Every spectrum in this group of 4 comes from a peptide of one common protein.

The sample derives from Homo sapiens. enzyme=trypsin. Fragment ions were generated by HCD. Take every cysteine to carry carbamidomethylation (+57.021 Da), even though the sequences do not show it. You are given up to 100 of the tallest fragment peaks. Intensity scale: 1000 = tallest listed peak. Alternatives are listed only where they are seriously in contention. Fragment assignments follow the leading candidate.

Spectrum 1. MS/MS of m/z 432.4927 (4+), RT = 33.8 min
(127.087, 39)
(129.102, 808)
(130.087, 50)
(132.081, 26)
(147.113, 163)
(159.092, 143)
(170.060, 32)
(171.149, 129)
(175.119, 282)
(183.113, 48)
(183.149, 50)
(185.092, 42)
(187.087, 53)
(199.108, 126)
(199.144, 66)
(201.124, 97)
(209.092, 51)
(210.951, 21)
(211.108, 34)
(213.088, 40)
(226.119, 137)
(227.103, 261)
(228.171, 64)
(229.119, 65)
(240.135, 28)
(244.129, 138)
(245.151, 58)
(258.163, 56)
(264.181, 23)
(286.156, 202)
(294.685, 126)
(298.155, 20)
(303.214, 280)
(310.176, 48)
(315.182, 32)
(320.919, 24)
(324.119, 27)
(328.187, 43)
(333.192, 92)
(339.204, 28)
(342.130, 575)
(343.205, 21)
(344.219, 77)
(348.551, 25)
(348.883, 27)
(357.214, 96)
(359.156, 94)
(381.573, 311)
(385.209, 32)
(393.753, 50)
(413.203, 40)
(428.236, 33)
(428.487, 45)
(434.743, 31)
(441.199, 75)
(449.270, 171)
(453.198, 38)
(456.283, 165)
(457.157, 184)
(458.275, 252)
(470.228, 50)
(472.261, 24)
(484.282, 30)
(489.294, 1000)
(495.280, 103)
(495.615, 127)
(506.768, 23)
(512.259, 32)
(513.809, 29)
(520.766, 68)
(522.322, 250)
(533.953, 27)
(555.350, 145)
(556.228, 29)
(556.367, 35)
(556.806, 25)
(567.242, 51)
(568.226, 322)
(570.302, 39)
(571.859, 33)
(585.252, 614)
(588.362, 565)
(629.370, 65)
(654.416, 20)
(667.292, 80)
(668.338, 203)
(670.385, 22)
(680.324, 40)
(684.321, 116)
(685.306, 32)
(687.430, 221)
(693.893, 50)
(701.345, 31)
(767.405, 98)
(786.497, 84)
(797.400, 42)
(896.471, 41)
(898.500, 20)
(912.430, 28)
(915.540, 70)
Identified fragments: 175.119 y1 +R; 303.214 y2 +K; 489.294 y3 +W; 245.151 y3++; 588.362 y4 +V; 294.685 y4++; 687.430 y5 +V; 344.219 y5++; 786.497 y6 +V; 393.753 y6++; 915.540 y7 +E; 458.275 y7++; 522.322 y8++ +K; 348.551 y8+++; 571.859 y9++ +V; 381.573 y9+++; 629.370 y10++ +D; 693.893 y11++ +E; 495.280 y12+++ +P; 244.129 b2 +KD; 470.228 b4 +PE; 585.252 b5 +D; 684.321 b6 +V; 520.766 b9++ +KEV; 570.302 b10++ +V; 449.270 y7-H2O++; 513.809 y8-NH3++; 226.119 b2-H2O; 227.103 b2-NH3; 453.198 b4-NH3; 567.242 b5-H2O; 568.226 b5-NH3; 667.292 b6-NH3; 512.259 b9-NH3++; 428.236 parent-NH3++++; 171.149 int. VV-CO; 185.092 int. DP-CO; 199.144 int. VV; 201.124 int. EV-CO; 211.108 int. EV-H2O; 213.088 int. DP; 228.171 int. VK; 229.119 int. EV; 286.156 int. VW; 310.176 int. EVV-H2O; 315.182 int. WK; 324.119 int. DPE-H2O; 328.187 int. EVV; 339.204 int. VKE-H2O; 342.130 int. DPE; 357.214 int. VKE; 441.199 int. PEDV; 456.283 int. VKEV; 457.157 int. DPED; 159.092 immonium W; 348.883 y8+++ 13C; 428.487 parent-NH3++++ 13C; 495.615 y12+++ 13C
Putative peptide: KDPEDVKEVVVWKR (99%)

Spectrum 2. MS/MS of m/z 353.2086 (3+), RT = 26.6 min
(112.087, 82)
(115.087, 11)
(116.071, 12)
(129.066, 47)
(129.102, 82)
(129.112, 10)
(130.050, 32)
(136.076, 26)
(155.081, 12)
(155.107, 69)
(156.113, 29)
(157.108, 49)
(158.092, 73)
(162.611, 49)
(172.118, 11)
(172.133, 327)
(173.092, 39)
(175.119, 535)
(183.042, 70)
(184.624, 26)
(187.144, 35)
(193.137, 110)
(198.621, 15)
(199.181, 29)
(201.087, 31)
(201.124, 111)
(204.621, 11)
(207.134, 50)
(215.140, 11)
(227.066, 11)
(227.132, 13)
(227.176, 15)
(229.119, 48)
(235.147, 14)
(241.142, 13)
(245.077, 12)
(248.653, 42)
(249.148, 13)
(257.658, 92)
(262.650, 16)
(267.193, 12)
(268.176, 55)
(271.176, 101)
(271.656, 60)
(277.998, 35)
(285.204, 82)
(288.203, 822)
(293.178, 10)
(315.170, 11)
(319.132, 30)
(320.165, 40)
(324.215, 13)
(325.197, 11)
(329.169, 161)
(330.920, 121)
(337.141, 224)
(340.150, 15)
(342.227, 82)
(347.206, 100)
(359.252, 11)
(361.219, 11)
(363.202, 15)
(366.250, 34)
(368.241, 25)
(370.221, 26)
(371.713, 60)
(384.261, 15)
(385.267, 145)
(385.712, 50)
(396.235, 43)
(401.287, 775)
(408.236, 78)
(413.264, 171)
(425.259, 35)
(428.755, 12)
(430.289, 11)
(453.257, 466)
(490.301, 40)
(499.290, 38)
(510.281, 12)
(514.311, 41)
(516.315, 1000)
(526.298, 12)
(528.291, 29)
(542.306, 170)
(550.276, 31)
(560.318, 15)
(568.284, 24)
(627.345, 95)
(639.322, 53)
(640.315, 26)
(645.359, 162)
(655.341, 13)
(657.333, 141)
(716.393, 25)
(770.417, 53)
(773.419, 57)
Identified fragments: 175.119 y1 +R; 288.203 y2 +L; 401.287 y3 +L; 516.315 y4 +D; 645.359 y5 +E; 716.393 y6 +A; 773.419 y7 +G; 285.204 b2 +RK; 342.227 b3 +G; 413.264 b4 +A; 207.134 b4++; 542.306 b5 +E; 271.656 b5++; 657.333 b6 +D; 329.169 b6++; 770.417 b7 +L; 385.712 b7++; 157.108 y1-H2O; 158.092 y1-NH3; 271.176 y2-NH3; 384.261 y3-NH3; 499.290 y4-NH3; 627.345 y5-H2O; 267.193 b2-H2O; 268.176 b2-NH3; 324.215 b3-H2O; 325.197 b3-NH3; 162.611 b3-H2O++; 396.235 b4-NH3; 198.621 b4-NH3++; 262.650 b5-H2O++; 639.322 b6-H2O; 320.165 b6-H2O++; 129.112 a1; 385.267 a4; 514.311 a5; 347.206 parent-H2O+++; 129.066 int. GA; 173.092 int. AE-CO; 199.181 int. LL-CO; 201.087 int. AE; 201.124 int. DL-CO; 227.066 int. ED-H2O; 227.176 int. LL; 229.119 int. DL; 245.077 int. ED; 112.087 immonium R-NH3
Putative peptide: RKGAEDLLR (99%)

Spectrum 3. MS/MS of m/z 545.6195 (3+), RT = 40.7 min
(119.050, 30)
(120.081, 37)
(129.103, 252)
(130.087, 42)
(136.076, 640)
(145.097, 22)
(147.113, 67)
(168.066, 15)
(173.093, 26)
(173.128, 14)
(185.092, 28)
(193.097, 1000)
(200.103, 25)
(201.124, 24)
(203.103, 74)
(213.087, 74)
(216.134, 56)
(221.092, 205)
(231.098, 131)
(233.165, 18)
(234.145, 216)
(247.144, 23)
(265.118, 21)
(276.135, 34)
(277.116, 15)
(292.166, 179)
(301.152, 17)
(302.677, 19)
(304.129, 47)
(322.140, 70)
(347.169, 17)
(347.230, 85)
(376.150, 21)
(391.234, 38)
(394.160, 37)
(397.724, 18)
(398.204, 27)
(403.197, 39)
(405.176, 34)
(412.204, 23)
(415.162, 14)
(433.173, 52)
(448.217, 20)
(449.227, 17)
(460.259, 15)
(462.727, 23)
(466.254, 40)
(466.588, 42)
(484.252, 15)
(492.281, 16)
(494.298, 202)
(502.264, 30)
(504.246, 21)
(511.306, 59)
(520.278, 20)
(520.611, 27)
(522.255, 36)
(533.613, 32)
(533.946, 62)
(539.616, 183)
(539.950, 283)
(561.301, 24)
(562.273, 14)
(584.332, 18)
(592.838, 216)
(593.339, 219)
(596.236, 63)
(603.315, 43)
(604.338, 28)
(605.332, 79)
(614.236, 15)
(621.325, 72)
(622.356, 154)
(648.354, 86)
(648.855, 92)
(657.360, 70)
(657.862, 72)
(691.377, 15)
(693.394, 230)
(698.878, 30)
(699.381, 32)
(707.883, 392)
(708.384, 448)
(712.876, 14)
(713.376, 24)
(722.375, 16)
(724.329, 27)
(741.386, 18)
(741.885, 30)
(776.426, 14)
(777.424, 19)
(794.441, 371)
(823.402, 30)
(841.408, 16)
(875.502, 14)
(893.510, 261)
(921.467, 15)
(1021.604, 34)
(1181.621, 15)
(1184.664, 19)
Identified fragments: 147.113 y1 +K; 234.145 y2 +S; 347.230 y3 +I; 494.298 y4 +F; 622.356 y5 +Q; 693.394 y6 +A; 794.441 y7 +T; 397.724 y7++; 893.510 y8 +V; 1021.604 y9 +K; 511.306 y9++; 1184.664 y10 +Y; 592.838 y10++; 657.360 y11++ +E; 707.883 y12++ +T; 221.092 b2 +GY; 322.140 b3 +T; 841.408 b7; 129.103 y1-H2O; 130.087 y1-NH3; 216.134 y2-H2O; 605.332 y5-NH3; 302.677 y5-H2O++; 776.426 y7-H2O; 875.502 y8-H2O; 648.354 y11-H2O++; 698.878 y12-H2O++; 304.129 b3-H2O; 433.173 b4-H2O; 596.236 b5-H2O; 724.329 b6-H2O; 823.402 b7-H2O; 412.204 b7-H2O++; 462.727 b8-H2O++; 562.273 b10-H2O++; 193.097 a2; 539.616 parent-H2O+++; 145.097 int. TA-CO; 173.093 int. TA; 173.128 int. VT-CO; 200.103 int. AQ; 201.124 int. VT; 203.103 int. TE-CO; 213.087 int. TE-H2O; 231.098 int. TE; 265.118 int. YT; 276.135 int. QF; 292.166 int. YK; 301.152 int. TAQ; 347.169 int. AQF; 376.150 int. YTE-H2O; 391.234 int. YKV; 394.160 int. YTE; 448.217 int. TAQF; 460.259 int. AQFI; 492.281 int. YKVT; 520.278 int. EYKV; 522.255 int. TEYK; 120.081 immonium F; 136.076 immonium Y; 539.950 parent-H2O+++ 13C; 593.339 y10++ 13C; 648.855 y11-H2O++ 13C; 657.862 y11++ 13C; 699.381 y12-H2O++ 13C; 708.384 y12++ 13C
Putative peptide: GYTEYKVTAQFISK (99%)

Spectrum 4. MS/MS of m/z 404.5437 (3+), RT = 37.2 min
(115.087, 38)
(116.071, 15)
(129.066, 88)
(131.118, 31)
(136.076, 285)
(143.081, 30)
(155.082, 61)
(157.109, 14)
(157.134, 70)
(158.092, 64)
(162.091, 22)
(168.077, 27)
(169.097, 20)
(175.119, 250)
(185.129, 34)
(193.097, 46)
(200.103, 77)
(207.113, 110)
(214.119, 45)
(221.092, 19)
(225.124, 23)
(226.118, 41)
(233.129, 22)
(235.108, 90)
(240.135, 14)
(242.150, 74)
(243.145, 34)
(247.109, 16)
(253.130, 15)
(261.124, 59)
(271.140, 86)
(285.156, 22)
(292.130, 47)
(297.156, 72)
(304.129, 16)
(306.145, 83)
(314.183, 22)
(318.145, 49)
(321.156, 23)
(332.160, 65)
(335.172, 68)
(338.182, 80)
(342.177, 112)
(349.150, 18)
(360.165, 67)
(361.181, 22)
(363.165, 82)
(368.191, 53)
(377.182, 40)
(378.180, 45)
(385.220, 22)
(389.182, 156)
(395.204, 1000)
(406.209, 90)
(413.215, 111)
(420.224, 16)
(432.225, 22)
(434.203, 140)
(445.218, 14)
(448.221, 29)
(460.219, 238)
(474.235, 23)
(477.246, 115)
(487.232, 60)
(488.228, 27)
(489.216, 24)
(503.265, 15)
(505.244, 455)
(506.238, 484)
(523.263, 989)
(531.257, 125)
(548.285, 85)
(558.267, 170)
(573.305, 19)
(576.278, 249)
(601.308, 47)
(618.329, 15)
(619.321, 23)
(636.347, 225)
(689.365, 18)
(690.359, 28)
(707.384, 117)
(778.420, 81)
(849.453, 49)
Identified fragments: 175.119 y1 +R; 338.182 y2 +Y; 395.204 y3 +G; 523.263 y4 +Q; 636.347 y5 +L; 707.384 y6 +A; 778.420 y7 +A; 849.453 y8 +A; 129.066 b2 +AG; 200.103 b3 +A; 363.165 b4 +Y; 434.203 b5 +A; 505.244 b6 +A; 576.278 b7 +A; 689.365 b8 +L; 157.109 y1-H2O; 158.092 y1-NH3; 321.156 y2-NH3; 378.180 y3-NH3; 506.238 y4-NH3; 619.321 y5-NH3; 690.359 y6-NH3; 487.232 b6-H2O; 558.267 b7-H2O; 335.172 a4; 406.209 a5; 477.246 a6; 548.285 a7; 115.087 int. AA-CO; 143.081 int. AA; 157.134 int. AL-CO; 185.129 int. AL; 193.097 int. GY-CO; 207.113 int. AY-CO; 214.119 int. AAA; 221.092 int. GY; 235.108 int. AY; 242.150 int. LQ; 292.130 int. GAY; 306.145 int. AYA; 349.150 int. QGY; 377.182 int. AYAA; 136.076 immonium Y
Putative peptide: AGAYAAALQGYR (99%)

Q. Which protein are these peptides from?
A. Sorting nexin-15 (SNX15, Q9NRS6).

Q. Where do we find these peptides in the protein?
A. GYTEYKVTAQFISK (24-37), KDPEDVKEVVVWKR (38-51), RKGAEDLLR (97-105), AGAYAAALQGYR (285-296).

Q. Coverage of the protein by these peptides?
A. They cover 14% of the protein, 49 of its 342 residues.